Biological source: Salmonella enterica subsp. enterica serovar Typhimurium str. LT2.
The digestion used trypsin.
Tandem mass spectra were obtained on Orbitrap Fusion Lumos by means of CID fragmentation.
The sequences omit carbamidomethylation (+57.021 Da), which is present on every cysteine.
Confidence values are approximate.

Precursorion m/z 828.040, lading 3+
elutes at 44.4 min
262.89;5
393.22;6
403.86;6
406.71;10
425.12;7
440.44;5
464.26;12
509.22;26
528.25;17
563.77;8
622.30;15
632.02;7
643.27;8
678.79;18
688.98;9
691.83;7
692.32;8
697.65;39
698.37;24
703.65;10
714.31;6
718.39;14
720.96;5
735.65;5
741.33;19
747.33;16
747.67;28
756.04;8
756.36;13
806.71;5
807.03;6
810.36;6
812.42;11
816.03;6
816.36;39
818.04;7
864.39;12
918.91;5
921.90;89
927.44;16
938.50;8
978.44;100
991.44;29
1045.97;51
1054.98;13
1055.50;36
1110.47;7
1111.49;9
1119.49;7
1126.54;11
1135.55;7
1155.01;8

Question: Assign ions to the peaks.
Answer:
- 978.44: y19 2+
- 921.90: y18 2+
- 1055.50: y10
- 747.67: y21 3+ 13C
- 509.22: b4-H2O
- 698.37: y6
- 678.79: b12 2+
- 528.25: y10 2+
- 927.44: y8
- 747.33: y21 3+
- 622.30: b5-H2O
- 756.36: y15 2+
- 864.39: y17 2+
- 464.26: y4
- 1126.54: y11
- 812.42: y7
- 406.71: y7 2+
- 1111.49: y21-H2O 2+
- 643.27: b11 2+
- 563.77: y11 2+
- 1110.47: b21-NH3 2+
- 691.83: y14 2+
- 393.22: y3
- 714.31: b13 2+
- 806.71: prec-CH4SO 3+

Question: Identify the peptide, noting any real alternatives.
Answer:
1) LEM[+15.9949]HIDTDEANAAGADNPHAFAR (confidence 85%)
2) LEMH[+15.9949]IDTDEANAAGADNPHAFAR (confidence 10%)